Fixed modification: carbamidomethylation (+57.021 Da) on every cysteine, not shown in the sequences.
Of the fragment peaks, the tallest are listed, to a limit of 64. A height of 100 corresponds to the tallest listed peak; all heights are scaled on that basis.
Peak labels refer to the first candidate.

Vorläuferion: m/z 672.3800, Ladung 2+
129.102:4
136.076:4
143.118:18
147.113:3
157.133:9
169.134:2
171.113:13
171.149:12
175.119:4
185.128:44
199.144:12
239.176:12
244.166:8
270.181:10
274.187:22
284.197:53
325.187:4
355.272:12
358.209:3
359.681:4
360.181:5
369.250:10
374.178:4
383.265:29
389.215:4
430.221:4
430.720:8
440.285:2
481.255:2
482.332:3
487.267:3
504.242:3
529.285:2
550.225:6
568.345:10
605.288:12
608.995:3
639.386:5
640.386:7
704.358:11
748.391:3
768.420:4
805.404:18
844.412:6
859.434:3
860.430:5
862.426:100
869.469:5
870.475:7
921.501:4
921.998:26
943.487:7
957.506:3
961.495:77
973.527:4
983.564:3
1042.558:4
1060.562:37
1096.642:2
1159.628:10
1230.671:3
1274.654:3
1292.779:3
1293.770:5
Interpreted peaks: 175.119 y1 +R; 274.187 y2 +V; 389.215 y3 +D; 504.242 y4 +D; 605.288 y5 +T; 704.358 y6 +V; 805.404 y7 +T; 862.426 y8 +G; 961.495 y9 +V; 481.255 y9++; 1060.562 y10 +V; 1159.628 y11 +V; 1230.671 y12 +A; 185.128 b2 +IA; 284.197 b3 +V; 383.265 b4 +V; 482.332 b5 +V; 844.412 y8-H2O; 943.487 y9-H2O; 1042.558 y10-H2O; 157.133 a2; 355.272 a4; 143.118 int AV-CO; 171.113 int AV; 171.149 int VV-CO; 199.144 int VV; 270.181 int AVV; 369.250 int AVVV
Best match: IAVVVGTVTDDVR
Estimated probability: 0.99
Mods: none | Elemental formula: C58H102N16O20 | Precursor mass error: -0.1 ppm | Explained intensity: 75% | Backbone bonds with an ion: 12 of 12 | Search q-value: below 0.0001

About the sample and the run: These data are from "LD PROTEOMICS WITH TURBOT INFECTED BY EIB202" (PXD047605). Taxonomy: Scophthalmus maximus. Conditions of this sample: material: liver lipid droplets; time: 48 hours post-injection; treatment: PBS injection (control). Proteins were subjected to digestion with trypsin. Recorded with HCD fragmentation (instrument: Q Exactive HF).